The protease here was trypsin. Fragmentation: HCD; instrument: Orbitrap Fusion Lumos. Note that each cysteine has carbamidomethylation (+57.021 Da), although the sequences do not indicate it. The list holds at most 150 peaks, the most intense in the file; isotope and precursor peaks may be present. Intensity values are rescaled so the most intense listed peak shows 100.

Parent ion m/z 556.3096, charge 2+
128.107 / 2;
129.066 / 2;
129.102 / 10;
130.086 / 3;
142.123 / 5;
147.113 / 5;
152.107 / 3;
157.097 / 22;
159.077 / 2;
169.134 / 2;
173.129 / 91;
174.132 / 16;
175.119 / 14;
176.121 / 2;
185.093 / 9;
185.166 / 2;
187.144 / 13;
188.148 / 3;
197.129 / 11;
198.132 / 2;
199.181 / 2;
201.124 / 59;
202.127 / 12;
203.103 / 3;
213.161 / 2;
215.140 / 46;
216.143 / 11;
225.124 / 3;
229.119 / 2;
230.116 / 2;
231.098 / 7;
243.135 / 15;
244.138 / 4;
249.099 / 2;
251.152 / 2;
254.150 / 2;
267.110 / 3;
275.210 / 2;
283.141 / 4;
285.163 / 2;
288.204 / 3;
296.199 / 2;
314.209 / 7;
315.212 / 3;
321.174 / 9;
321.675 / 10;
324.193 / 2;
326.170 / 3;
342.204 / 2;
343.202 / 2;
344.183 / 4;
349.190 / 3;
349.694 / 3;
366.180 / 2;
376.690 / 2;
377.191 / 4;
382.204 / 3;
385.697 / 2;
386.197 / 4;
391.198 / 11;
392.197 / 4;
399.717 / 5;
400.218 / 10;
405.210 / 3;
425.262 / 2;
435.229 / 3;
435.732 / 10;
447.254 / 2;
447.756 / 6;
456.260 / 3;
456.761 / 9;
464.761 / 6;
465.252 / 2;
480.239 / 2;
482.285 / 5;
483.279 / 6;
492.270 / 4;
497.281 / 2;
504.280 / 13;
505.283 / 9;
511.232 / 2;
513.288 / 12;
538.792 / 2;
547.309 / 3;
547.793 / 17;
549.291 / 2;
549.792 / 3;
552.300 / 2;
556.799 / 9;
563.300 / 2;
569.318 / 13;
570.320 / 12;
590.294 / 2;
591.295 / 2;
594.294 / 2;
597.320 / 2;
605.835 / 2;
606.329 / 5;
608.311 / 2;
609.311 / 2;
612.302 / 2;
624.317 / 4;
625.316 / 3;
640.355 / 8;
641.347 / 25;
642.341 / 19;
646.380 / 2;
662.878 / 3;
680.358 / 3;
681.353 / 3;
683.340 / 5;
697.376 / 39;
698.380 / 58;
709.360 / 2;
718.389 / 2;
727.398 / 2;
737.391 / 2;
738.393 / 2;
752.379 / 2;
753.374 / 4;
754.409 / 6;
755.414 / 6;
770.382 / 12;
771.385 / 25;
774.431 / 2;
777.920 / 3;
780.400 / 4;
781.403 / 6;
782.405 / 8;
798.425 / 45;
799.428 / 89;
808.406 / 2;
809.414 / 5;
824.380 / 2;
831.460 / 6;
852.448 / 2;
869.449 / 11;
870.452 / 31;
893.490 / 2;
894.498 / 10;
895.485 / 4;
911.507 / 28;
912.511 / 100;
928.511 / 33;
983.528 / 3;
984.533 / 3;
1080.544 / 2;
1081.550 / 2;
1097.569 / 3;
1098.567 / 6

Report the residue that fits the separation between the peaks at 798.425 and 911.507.
The gap amounts to 113.082; the matching residue is leucine or isoleucine (L/I) at residue mass 113.084.

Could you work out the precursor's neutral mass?
1110.605 Da, obtained as 2 × (m/z − 1.00728).

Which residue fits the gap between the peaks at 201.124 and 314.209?
A residue mass of 113.084, that of leucine or isoleucine (L/I), matches the observed gap of 113.085.

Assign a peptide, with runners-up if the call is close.
TVLTGASGHLR
Chance of being right: 0.90

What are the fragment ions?
173.13	a2
174.13	a2 13C
175.12	y1
176.12	y1 13C
201.12	b2
202.13	b2 13C
230.12	internal TGA
285.16	y5^2
288.20	y2
296.20	b3-H2O
314.21	b3
315.21	b3 13C
349.19	y7^2
391.20	y8-NH3^2
399.72	y8^2
425.26	y3
447.25	y9-H2O^2
456.26	y9^2
482.29	y4
497.28	y10-NH3^2
547.31	precursor-H2O^2
569.32	y5
640.36	y6
697.38	y7
781.40	y8-NH3
798.43	y8
893.49	y9-H2O
911.51	y9